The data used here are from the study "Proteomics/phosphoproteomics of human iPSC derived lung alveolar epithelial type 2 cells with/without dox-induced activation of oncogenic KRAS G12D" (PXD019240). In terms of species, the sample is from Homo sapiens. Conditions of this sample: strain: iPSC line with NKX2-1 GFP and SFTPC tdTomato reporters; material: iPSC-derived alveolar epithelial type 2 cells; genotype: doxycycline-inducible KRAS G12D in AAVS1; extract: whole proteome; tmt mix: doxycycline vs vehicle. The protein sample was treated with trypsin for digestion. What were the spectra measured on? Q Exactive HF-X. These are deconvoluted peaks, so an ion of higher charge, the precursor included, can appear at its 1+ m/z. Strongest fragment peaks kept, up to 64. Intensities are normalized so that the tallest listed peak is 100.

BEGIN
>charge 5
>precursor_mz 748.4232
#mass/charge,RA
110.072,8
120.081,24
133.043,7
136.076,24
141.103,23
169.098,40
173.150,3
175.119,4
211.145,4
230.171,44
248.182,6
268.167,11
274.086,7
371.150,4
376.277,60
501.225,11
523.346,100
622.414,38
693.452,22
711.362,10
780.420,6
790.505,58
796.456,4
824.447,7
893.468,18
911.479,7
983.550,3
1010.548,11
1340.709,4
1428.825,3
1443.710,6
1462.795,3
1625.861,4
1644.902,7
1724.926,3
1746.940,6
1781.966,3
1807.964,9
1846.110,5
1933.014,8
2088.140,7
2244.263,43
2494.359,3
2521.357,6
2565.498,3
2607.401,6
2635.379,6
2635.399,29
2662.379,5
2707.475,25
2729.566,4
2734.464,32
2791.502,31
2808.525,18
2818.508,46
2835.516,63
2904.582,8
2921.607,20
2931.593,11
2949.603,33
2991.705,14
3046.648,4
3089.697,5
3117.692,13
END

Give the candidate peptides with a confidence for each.
(ac)-AC(cam)ARPLISVYSEK(tmt)GESSGK(tmt)NVTLPAVFK(tmt)
Match probability: 99%

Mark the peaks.
* 120.081 = F immonium
* 133.043 = C(cam) immonium
* 136.076 = Y immonium
* 141.103 = internal PA-CO
* 169.098 = internal PA
* 211.145 = internal PL
* 230.171 = tag ion
* 268.167 = internal PAV
* 274.086 = b2
* 376.277 = y1
* 501.225 = b4
* 523.346 = y2
* 622.414 = y3
* 693.452 = y4
* 711.362 = b6
* 790.505 = y5
* 796.456 = a7
* 824.447 = b7
* 893.468 = b8-H2O
* 911.479 = b8
* 1010.548 = b9
* 1746.940 = b13
* 1933.014 = b15
* 2521.357 = b19
* 2565.498 = y18
* 2607.401 = a20
* 2635.399 = b20
* 2734.464 = b21
* 2818.508 = b22-NH3
* 2835.516 = b22
* 2931.593 = b23-NH3